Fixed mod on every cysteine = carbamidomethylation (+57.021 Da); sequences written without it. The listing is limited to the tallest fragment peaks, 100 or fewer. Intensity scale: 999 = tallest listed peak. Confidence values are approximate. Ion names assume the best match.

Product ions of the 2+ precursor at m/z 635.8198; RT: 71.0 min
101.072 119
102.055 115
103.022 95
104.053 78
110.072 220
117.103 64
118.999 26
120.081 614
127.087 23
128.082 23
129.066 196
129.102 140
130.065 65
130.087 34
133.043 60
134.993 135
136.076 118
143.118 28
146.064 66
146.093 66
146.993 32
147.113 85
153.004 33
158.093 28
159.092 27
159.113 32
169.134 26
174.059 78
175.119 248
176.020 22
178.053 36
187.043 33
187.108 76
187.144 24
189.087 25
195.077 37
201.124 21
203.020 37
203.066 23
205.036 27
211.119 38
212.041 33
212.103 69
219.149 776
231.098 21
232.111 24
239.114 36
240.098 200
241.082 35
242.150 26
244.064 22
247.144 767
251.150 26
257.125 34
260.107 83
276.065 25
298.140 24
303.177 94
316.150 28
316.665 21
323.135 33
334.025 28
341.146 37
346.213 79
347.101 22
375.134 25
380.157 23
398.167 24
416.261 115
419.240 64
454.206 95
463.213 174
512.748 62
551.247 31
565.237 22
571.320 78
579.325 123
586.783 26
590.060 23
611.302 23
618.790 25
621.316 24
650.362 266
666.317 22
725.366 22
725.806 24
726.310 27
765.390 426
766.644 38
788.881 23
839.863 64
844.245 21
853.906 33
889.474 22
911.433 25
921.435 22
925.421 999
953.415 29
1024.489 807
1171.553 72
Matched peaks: 175.12 y1 +R; 303.18 y2 +Q; 416.26 y3 +L; 579.33 y4 +Y; 650.36 y5 +A; 765.39 y6 +D; 925.42 y7 +C; 463.21 y7^2; 1024.49 y8 +V; 512.75 y8^2; 1171.55 y9 +F; 247.14 b2 +VF; 346.21 b3 +V; 158.09 y1-NH3; 454.21 y7-H2O^2; 219.15 a2; 232.11 int. VC-CO; 242.15 int. LQ; 260.11 int. VC; 276.07 int. CD; 347.10 int. CDA; 375.13 int. VCD; 101.07 Imm-Q; 120.08 Imm-F; 133.04 Imm-C(cam); 136.08 Imm-Y
Top candidate: VFVCDAYLQR (very high)
Cleavages seen: 9 of 9 | Protein: Zinc finger protein 628 (ZNF628, Q5EBL2) | Protein's organism: Homo sapiens

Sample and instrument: The sample is from Homo sapiens. Sample details: strain: U2OS; material: cells; method: Q Exactive HF. The proteins were cleaved with trypsin. Fragmentation used: HCD.